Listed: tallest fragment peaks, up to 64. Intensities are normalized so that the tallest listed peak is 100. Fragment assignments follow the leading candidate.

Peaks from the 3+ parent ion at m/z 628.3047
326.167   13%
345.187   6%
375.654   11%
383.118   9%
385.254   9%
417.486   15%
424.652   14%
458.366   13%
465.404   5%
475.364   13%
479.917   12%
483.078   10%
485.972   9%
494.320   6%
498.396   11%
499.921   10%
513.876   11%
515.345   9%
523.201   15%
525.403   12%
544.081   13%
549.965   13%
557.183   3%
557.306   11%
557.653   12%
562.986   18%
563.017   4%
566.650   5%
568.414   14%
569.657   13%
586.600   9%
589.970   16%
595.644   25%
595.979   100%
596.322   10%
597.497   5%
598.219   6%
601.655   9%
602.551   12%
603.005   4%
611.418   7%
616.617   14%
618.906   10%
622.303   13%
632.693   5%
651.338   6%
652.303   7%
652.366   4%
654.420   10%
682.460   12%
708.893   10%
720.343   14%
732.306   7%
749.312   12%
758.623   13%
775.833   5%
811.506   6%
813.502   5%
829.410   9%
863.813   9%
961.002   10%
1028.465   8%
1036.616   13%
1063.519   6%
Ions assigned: y(3) +LPR = 385.254, y(5) +LL = 611.418, y(6) +A = 682.460, y(7) +E = 811.506, y(9) +PQ = 1036.616, b(6)-H3PO4 = 749.312, parent-H3PO4+++ = 595.644, parent-H2O+++ = 622.303
Best candidate: RARS(+79.97)ES(+79.97)PQEALLLPR
Probability: 0.90
Elemental formula: C73H129N25O29P2 | Error: +3.2 ppm | Share of listed intensity explained: 13% | Bonds covered: 5 of 14 | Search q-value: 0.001 | Taxon: Homo sapiens | Observed mass: 1881.892 Da | Residues whose order the peaks leave open: R1-S6, P7-Q8, L13-R15

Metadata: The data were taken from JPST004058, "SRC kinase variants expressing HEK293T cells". Source organism: Homo sapiens. Sample details: strain: HEK293T; material: cell lysate; extract: TiO2 phosphopeptide enrichment; genotype: GFP only (control). enzyme=trypsin.